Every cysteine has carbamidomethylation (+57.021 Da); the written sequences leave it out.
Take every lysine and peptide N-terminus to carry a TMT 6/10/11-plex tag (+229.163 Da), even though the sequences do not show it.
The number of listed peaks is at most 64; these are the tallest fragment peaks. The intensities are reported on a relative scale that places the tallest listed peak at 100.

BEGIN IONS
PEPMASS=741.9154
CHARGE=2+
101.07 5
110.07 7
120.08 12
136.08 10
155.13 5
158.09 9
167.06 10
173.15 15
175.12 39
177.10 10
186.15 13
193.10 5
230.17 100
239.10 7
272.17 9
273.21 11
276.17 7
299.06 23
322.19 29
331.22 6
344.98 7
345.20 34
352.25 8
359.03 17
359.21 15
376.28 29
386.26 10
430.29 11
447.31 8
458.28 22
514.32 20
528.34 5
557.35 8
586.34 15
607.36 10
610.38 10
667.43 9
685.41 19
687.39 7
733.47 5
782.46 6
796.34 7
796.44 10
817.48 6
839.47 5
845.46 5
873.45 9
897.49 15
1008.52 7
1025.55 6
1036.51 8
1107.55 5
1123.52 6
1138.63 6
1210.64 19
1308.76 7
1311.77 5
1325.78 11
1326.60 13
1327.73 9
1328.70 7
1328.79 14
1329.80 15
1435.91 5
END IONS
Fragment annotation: 101.07 [imm(Q)]; 136.08 [imm(Y)]; 230.17 [tag ion]; 345.20 [b1]; 376.28 [y1]; 430.29 [a2]; 447.31 [y2]; 458.28 [b2]; 586.34 [b3]; 610.38 [y3]; 687.39 [b4]; 796.44 [y5]; 845.46 [a6]; 873.45 [b6]; 897.49 [y6]; 1008.52 [y7-NH3]; 1025.55 [y7]; 1036.51 [b7]; 1107.55 [b8]; 1138.63 [y8]
Candidate peptides:
* DIQTGEYAK (99%)
Mods: only the fixed ones; Theoretical neutral mass: 1481.8132 Da; Matched intensity: 40%; Bond coverage: 7 of 8; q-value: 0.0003; Source protein: Ketol-acid reductoisomerase (NADP(+)) (ilvC, Q0KCU2); Precursor neutral mass: 1481.816 Da; Termini: one end was not made by the enzyme; Residues the ladder does not order: G5-E6

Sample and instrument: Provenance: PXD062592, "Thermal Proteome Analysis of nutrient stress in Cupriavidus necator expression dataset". Source organism: Cupriavidus necator H16. Experimental condition: strain: H16; material: cells. Proteolysis was carried out with trypsin. Instrument of acquisition: Q Exactive. Multiply charged fragments may be listed at their singly charged m/z, since the data were charge-deconvoluted.